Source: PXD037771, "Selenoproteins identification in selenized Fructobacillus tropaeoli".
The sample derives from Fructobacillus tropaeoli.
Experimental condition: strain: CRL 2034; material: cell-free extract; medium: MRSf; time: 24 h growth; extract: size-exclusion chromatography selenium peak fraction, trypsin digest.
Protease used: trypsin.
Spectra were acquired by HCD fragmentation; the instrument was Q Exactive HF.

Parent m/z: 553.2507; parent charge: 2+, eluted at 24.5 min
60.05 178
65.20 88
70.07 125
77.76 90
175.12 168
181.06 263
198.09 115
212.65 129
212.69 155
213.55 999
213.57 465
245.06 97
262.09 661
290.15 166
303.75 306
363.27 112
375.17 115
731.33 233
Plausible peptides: {"NM(+15.99)LPQTDDR": 0.99}
Modifications: oxidation on M2
Theoretical neutral mass: 1104.4870 Da
Precursor error: -0.1 ppm
Intensity explained: 38%
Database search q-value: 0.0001
Source protein: Restriction endonuclease Mrr (Mrr) (R53137_KAKDMLNK_01133, A0ABM9MXT2)
Organism: Fructobacillus tropaeoli
Identified fragments: 175.12: y1, 290.15: y2, 731.33: y6, 262.09: b2, 375.17: b3, 198.09: b2-CH4SO, 245.06: b2-NH3, 70.07: Imm-P